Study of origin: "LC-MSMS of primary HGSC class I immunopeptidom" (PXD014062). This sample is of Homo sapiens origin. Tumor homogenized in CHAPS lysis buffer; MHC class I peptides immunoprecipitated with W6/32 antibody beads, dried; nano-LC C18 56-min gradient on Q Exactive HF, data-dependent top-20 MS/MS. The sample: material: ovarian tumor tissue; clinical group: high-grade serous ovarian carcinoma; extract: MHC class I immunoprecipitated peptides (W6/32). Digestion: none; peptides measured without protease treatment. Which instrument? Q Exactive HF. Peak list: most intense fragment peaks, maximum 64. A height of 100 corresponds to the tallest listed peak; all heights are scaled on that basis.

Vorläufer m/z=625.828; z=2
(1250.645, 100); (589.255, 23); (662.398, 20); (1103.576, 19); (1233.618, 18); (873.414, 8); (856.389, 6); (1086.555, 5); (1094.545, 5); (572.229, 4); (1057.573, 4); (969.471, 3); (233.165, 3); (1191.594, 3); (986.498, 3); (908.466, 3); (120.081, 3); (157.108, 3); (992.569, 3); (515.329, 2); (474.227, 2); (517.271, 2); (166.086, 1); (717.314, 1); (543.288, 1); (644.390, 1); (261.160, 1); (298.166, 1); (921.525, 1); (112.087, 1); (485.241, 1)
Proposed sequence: RWMDQRLVF [99%]
Modifications: none | Chemical formula: C57H87N17O13S | Matched intensity: 74% | Cleavages seen: 8 of 8 | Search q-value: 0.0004 | Source protein: Gamma-aminobutyric acid receptor subunit pi (GABRP, O00591) | Protein's organism: Homo sapiens
Peaks accounted for:
- 1250.645: precursor
- 589.255: b4
- 662.398: y5
- 873.414: b6
- 856.389: b6-17
- 1094.545: y8
- 572.229: b4-17
- 969.471: b7-17
- 986.498: b7
- 908.466: y7
- 120.081: Imm-F
- 474.227: b3
- 166.086: y1
- 717.314: b5
- 543.288: b8^2
- 112.087: Imm-R-17
- 485.241: b7-17^2